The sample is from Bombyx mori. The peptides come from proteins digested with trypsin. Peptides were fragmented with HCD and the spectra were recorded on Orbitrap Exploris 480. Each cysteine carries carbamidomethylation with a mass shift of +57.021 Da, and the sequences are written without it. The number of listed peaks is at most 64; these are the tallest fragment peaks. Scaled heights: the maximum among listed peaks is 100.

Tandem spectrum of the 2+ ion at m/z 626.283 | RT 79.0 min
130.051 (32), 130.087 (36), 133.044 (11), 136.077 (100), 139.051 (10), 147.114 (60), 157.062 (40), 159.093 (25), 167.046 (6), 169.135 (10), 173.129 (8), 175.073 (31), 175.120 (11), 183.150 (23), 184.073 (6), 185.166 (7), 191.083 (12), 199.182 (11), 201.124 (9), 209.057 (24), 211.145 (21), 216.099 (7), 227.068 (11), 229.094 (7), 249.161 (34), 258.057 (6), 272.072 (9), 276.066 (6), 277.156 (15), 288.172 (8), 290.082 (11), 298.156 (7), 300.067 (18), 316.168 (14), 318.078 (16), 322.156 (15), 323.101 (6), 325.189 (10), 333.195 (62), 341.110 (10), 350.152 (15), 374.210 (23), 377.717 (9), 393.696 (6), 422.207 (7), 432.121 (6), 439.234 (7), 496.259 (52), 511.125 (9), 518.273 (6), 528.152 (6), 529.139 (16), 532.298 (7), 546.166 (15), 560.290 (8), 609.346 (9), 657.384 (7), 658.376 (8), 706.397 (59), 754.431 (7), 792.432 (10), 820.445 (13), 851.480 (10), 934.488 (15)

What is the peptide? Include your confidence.
[+42.0106]-DCNNPIYWK, highly likely, 85%

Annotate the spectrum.
136.077 Y immonium, 333.195 y2, 147.114 y1, 706.397 y5, 496.259 y3, 130.087 y1-NH3, 249.161 internal-IY-CO, 130.051 a1, 159.093 W immonium, 374.210 internal-PIY, 183.150 internal-PI-CO, 211.145 internal-PI, 300.067 b2-H2O, 318.078 b2, 529.139 b4-NH3, 934.488 y7, 277.156 internal-IY, 322.156 internal-YW-CO, 350.152 internal-YW, 546.166 b4, 316.168 y2-NH3, 820.445 y6, 290.082 a2, 133.044 C(cam) immonium, 325.189 internal-NPI, 609.346 y4, 560.290 internal-PIYW, 229.094 internal-NN, 439.234 internal-NNPI, 528.152 b4-H2O, 432.121 b3

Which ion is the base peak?
It is Y immonium at m/z 136.077: the immonium ion of tyrosine.